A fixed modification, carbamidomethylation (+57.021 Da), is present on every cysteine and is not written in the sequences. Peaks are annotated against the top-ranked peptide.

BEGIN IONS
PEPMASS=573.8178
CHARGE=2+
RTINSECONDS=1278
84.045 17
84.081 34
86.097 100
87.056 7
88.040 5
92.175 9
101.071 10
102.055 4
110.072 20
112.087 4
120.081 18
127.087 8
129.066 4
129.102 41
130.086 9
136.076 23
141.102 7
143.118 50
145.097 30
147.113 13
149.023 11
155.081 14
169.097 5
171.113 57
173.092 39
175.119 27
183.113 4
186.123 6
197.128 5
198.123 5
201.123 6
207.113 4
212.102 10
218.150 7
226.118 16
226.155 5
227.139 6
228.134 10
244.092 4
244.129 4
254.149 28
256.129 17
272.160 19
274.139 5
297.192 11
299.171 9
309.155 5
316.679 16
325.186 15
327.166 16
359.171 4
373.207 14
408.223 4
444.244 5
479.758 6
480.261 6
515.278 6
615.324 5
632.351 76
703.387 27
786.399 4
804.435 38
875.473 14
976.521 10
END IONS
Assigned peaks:
y1 +R: 175.119
y5: 632.351
y5^2+: 316.679
y6 +A: 703.387
y7 +T: 804.435
y8 +A: 875.473
y9 +T: 976.521
b2 +VA: 171.113
b3 +T: 272.160
b5 +AT: 444.244
b6 +A: 515.278
y5-NH3: 615.324
y9-H2O^2+: 479.758
b3-H2O: 254.149
b4-H2O: 325.186
a2: 143.118
internal AP-CO: 141.102
internal AT-CO: 145.097
internal AT-H2O: 155.081
internal AP: 169.097
internal AT: 173.092
internal PN: 212.102
internal ATA-H2O: 226.118
internal ATA: 244.129
internal TAT-H2O: 256.129
internal TAT: 274.139
internal PNF: 359.171
immonium N: 87.056
immonium R-NH3: 112.087
immonium F: 120.081
y9-H2O^2+ isotope: 480.261
Candidates: {"VATATAPNFVR": "confident, 99%"}
Modified residues: none
Chemical formula: C51H83N15O15
Calculated monoisotopic mass: 1145.6193 Da
Intensity explained: 57%
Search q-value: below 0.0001
Protein's organism: Aliivibrio salmonicida
Precursor neutral mass: 1145.621 Da
Residues whose order the peaks leave open: V1-A2, P7-V10

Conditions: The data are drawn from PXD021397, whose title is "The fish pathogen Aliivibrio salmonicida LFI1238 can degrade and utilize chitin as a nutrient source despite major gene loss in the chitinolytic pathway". Biological source: Aliivibrio salmonicida LFI1238. Experimental condition: strain: LFI1238; medium: minimal medium with 1% beta-chitin as sole carbon source; time: mid-exponential phase. Enzyme: trypsin. The spectra come from Q Exactive, and fragmentation was by HCD.